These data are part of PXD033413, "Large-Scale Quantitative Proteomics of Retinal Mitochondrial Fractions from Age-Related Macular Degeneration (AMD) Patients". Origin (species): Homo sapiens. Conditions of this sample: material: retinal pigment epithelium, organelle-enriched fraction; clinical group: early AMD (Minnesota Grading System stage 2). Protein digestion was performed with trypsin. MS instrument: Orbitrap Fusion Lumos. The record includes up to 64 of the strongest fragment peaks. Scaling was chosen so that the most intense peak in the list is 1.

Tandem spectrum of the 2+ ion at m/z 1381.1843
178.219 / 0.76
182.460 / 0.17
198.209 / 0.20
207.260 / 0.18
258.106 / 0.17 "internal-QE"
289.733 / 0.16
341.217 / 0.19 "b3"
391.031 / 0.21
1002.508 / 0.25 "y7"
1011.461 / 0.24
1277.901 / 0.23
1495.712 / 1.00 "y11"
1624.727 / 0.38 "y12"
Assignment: VIQEPQSELLEPVC[Carbamidomethyl]HQLFEFYR (prob. 0.60)
Observed mass: 2760.354 Da